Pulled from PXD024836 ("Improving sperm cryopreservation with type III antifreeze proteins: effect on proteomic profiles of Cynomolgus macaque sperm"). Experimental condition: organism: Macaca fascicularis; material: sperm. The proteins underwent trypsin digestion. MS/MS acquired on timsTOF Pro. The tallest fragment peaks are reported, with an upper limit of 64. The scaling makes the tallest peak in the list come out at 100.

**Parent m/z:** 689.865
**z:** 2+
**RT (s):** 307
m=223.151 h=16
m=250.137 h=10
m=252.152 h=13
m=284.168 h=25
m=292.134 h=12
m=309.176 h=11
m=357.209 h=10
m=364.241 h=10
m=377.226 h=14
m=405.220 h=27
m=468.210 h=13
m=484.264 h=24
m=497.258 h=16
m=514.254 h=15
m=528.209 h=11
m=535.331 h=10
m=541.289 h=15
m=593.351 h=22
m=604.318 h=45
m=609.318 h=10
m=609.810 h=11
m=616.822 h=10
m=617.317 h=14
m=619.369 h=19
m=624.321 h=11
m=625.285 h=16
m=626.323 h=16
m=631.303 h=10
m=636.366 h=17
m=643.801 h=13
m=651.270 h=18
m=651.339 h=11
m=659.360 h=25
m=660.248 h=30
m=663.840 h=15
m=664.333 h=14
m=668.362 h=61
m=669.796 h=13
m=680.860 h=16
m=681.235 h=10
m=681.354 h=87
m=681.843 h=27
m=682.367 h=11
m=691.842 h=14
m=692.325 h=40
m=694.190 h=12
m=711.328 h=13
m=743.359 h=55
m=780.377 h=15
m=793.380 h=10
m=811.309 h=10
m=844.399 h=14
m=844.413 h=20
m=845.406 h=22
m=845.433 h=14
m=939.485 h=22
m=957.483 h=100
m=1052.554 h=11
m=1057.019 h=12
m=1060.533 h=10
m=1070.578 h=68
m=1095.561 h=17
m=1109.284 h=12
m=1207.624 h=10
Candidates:
- K[+43.0058]HLITTQTEHK | moderate, 80%
- [+43.0058]-KHLITTQTEHK | very weak, 10%
These differ only in where the modification sits.
Marked peaks for the first candidate: 284.168 -> y2; 292.134 -> b2-17; 405.220 -> b3-17; 514.254 -> y4; 535.331 -> b4; 604.318 -> y10(2+); 616.822 -> b10(2+); 625.285 -> y5-17; 636.366 -> b5; 680.860 -> prec-18(2+); 681.354 -> prec-17(2+); 743.359 -> y6; 844.413 -> y7; 939.485 -> y8-18; 957.483 -> y8; 1052.554 -> y9-18; 1070.578 -> y9; 1095.561 -> b9; 1207.624 -> y10